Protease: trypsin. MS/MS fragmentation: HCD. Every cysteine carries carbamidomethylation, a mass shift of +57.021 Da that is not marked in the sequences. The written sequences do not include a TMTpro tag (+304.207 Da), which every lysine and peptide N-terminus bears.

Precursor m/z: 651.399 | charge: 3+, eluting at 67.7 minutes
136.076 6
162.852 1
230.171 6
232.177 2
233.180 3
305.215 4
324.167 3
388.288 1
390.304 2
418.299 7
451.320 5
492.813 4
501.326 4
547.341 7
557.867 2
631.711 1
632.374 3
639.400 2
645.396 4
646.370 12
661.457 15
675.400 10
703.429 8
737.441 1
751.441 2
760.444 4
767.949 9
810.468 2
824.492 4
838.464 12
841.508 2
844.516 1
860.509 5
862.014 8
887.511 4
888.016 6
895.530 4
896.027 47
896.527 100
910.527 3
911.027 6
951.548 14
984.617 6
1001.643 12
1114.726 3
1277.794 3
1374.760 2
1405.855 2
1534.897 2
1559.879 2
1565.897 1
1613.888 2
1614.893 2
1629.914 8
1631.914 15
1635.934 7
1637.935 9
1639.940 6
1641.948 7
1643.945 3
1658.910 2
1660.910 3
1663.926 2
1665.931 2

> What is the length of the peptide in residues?
It contains 11 residues.

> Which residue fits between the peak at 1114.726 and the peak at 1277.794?
The distance between the peaks is 163.068, which fits the residue mass of tyrosine (Y), 163.063.

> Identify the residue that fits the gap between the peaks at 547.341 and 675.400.
Subtraction gives 128.059, which matches the residue mass of glutamine (Q) (128.059).

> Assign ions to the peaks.
- 451.320: y1
- 661.457: y3
- 1001.643: y6
- 501.326: y6++
- 1114.726: y7
- 557.867: y7++
- 1277.794: y8
- 639.400: y8++
- 1405.855: y9
- 703.429: y9++
- 1534.897: y10
- 767.949: y10++
- 418.299: b1
- 547.341: b2
- 675.400: b3
- 838.464: b4
- 951.548: b5
- 646.370: b8++
- 751.441: b10++
- 984.617: y6-NH3
- 492.813: y6-NH3++
- 390.304: a1
- 810.468: a4
- 645.396: precursor-H2O+++
- 136.076: imm(Y)
- 305.215: tag ion

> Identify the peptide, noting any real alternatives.
LEQYLPSRPLK
Conf.: 99%